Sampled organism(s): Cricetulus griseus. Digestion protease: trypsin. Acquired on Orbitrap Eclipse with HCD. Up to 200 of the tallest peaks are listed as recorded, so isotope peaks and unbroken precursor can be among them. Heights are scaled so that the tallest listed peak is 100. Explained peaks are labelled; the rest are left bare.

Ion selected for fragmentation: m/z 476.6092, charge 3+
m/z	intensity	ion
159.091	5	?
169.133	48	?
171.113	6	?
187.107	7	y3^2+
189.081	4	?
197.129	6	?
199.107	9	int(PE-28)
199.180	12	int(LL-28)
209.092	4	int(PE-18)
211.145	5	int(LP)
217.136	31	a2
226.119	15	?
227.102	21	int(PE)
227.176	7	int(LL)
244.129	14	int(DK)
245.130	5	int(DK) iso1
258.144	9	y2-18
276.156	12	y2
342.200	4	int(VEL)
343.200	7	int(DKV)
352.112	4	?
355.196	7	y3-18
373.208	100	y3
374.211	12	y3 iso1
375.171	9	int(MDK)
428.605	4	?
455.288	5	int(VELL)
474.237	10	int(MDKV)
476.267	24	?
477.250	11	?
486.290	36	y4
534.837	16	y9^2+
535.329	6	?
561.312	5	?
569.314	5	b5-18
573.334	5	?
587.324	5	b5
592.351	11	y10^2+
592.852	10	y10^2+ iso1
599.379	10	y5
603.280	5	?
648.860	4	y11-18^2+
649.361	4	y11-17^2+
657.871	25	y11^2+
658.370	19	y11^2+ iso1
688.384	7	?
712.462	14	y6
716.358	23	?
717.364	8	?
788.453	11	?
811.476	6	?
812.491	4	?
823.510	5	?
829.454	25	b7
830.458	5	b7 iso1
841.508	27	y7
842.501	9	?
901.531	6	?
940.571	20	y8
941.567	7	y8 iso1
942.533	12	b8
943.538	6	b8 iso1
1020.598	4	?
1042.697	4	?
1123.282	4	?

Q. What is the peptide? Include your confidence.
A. LMDKVELLLPEK
Probability correct: 0.99